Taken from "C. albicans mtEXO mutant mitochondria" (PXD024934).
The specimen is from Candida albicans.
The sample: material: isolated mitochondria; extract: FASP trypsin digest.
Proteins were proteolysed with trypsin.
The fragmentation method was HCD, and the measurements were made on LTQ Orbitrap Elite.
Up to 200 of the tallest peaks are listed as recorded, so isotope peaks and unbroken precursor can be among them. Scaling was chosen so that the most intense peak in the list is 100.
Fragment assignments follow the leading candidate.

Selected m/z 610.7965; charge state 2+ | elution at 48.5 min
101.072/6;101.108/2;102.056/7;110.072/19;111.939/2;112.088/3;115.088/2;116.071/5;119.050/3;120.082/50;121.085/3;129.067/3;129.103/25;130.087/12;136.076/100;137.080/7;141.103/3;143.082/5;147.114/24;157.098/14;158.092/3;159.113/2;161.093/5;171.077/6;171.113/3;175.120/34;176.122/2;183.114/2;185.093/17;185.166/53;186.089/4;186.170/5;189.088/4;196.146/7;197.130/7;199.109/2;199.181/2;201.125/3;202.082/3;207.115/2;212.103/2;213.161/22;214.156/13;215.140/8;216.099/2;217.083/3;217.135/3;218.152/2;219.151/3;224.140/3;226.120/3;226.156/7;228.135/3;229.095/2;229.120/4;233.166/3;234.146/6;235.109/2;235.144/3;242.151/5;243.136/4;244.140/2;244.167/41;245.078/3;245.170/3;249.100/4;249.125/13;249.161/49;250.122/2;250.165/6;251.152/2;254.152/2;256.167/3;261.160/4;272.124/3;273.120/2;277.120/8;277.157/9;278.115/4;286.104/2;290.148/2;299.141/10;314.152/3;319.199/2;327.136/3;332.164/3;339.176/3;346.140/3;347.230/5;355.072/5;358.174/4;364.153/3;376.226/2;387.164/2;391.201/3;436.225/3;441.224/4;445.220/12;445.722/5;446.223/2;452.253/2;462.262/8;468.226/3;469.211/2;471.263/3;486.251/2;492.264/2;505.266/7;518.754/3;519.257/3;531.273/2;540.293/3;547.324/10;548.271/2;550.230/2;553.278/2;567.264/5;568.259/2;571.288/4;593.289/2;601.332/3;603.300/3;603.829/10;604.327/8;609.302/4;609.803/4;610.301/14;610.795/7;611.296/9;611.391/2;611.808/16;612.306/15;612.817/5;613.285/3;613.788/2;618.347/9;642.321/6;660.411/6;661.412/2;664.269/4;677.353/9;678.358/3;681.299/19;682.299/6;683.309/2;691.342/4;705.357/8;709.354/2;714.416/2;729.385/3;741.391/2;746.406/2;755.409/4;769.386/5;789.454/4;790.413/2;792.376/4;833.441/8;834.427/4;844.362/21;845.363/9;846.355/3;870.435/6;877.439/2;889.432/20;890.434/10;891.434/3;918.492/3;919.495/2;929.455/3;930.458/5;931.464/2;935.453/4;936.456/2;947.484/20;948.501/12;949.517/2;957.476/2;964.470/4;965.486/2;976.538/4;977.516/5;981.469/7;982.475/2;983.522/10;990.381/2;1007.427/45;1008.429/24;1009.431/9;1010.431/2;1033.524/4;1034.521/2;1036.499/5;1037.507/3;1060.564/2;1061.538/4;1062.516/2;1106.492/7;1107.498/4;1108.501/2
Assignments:
imm. E	102.06
imm. H	110.07
imm. R-NH3	112.09
imm. F	120.08
imm. F isotope	121.09
a2	157.10
y1-NH3	158.09
y1	175.12
y1 isotope	176.12
b2	185.09
b3-H2O	314.15
b3	332.16
y5(2+)	339.18
y3	441.22
y7(2+)	445.22
y7(2+) isotope	445.72
y7(2+) 2nd isotope	446.22
y8(2+)	518.75
y8(2+) isotope	519.26
y4	540.29
prec(2+)	610.80
prec(2+) isotope	611.30
y5	677.35
y5 isotope	678.36
b6	681.30
b6 isotope	682.30
y6	792.38
y7	889.43
y7 isotope	890.43
y7 2nd isotope	891.43
y8	1036.50
y8 isotope	1037.51
Assignment: SPFPDHVHER, 0.99
Elemental formula: C54H77N17O16 | Calculated mass: 1219.5734 Da | Error: +4.1 ppm | Matched intensity: 21% | Source protein: Small ribosomal subunit protein uS4m (CAALFM_CR04140WA, Q5A6Q6) | Position in protein: 441-450 | Protein's organism: Candida albicans | Cleavage: one end was not made by the enzyme | Order taken from the database: S1-P2, H8-E9